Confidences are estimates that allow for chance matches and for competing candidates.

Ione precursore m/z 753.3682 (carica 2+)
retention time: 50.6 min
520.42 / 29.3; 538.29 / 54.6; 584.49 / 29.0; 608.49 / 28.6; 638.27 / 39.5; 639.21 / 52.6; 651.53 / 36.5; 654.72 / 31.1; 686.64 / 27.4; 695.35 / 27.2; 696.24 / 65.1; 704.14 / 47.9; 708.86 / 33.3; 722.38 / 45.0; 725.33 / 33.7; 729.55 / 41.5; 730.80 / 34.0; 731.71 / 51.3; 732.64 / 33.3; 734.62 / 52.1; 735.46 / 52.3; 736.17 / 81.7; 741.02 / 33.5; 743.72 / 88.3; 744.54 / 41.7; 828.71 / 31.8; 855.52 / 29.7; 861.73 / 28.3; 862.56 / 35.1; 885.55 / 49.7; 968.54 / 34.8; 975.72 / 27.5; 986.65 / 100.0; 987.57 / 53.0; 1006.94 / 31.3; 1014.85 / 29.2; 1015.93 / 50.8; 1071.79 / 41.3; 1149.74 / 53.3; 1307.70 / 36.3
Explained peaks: b5 (520.42); y4 (538.29); y5 (651.53); y11^2+ (654.72); y12^2+ (704.14); y6 (722.38); b8 (855.52); y7 (885.55); b9 (968.54); y8 (986.65); y8 isotope (987.57); y9 (1149.74); y11 (1307.70)
Likeliest peptide: VVSAYTYALESM(ox)R
Confidence: secure
PTMs: oxidation on M12
Elemental formula: C66H104N16O22S
Theoretical neutral mass: 1504.7232 Da
Error: -0.9 ppm
Backbone bonds with an ion: 8 of 12
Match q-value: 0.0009
Measured neutral mass: 1504.722 Da
Order not fixed by the main ion series: S3-A4, E10-R13

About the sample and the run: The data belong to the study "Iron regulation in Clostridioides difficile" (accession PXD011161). This one is from Clostridioides difficile 050-P50-2011. Conditions of this sample: material: cells (cytoplasmic proteome); genotype: wild type; treatment: high iron; dose: 15 µM iron; time: exponential growth phase; medium: Clostridium difficile minimal medium (CDMM). Enzyme: trypsin. Peptides were fragmented with CID and the spectra were recorded on LTQ Orbitrap Elite. Fragments were measured at unit resolution, so match them within 0.5 m/z.